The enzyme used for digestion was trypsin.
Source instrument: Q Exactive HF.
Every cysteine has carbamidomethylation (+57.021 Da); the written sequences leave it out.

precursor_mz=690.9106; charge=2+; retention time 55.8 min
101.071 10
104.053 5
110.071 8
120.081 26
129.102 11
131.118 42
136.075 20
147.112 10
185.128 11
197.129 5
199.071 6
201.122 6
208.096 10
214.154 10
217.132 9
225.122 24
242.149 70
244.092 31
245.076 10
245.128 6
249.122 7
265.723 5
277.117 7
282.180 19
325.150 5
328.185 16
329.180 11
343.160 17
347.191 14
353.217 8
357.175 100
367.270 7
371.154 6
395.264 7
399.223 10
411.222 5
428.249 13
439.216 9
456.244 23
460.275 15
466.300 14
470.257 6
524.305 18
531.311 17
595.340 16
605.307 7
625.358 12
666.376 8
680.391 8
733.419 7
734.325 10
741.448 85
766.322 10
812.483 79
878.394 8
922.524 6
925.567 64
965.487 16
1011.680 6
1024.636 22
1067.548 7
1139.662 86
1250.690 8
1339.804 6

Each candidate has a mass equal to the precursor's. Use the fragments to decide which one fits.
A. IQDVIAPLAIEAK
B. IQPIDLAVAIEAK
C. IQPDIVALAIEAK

A. Per candidate, the matched b and y ions number 12 for A, 7 for B and 7 for C.

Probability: 99%
Fragment matches: imm. Q (101.071) | y1-H2O (129.102) | y1 (147.112) | internal IA (185.128) | y2-NH3 (201.122) | a2 (214.154) | b2-NH3 (225.122) | b2 (242.149) | internal QD (244.092) | internal IAP (282.180) | internal DVI (328.185) | a3 (329.180) | internal QDV (343.160) | y3 (347.191) | internal APLA (353.217) | b3 (357.175) | internal IAPL (395.264) | internal DVIA (399.223) | a4 (428.249) | b4-NH3 (439.216) | b4 (456.244) | y4 (460.275) | internal PLAIE (524.305) | y5 (531.311) | internal PLAIEA (595.340) | y12-H2O^2+ (625.358) | y7 (741.448) | y8 (812.483) | y9 (925.567) | y10 (1024.636) | y11 (1139.662) | y12-NH3 (1250.690)